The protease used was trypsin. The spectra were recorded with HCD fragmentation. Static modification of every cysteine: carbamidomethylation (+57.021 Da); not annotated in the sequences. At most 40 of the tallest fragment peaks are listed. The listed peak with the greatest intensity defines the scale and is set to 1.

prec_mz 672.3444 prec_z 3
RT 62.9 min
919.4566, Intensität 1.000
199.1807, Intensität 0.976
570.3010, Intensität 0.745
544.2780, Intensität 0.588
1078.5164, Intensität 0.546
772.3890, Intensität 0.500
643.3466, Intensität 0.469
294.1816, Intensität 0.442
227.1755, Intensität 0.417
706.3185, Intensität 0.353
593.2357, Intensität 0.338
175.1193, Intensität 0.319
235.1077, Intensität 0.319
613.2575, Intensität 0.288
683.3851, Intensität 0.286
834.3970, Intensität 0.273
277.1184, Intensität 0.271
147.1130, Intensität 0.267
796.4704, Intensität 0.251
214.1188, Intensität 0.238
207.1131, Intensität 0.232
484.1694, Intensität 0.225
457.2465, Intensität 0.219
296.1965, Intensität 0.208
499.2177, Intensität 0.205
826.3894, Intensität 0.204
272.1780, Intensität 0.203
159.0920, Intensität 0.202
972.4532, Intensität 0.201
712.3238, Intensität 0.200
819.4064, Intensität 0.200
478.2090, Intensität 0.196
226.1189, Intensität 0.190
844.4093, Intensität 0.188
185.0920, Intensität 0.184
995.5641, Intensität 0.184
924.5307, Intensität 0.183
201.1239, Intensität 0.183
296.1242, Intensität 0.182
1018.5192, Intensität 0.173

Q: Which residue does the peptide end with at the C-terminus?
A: That is lysine (K).

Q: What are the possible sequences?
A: IISAPSEGGANVFEVSYFK, probability 99%

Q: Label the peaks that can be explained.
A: y1 = 147.11 | y2 = 294.18 | y3 = 457.25 | y4 = 544.28 | y5 = 643.35 | y6 = 772.39 | y7 = 919.46 | y8 = 1018.52 | b2 = 227.18 | b3-H2O = 296.20 | a2 = 199.18 | internal PS = 185.09 | internal IS = 201.12 | internal NV = 214.12 | internal FE = 277.12 | internal PSEGGA = 499.22

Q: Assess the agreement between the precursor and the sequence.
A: Computed m/z 672.3422, giving +3.3 ppm error.

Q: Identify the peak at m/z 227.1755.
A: Ion b2 is the peak at m/z 227.1755: the first 2 residues (II), charge 1+.

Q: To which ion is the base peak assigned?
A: The annotation at m/z 919.4566 is y7, which stands for the last 7 residues (FEVSYFK), charge 1+.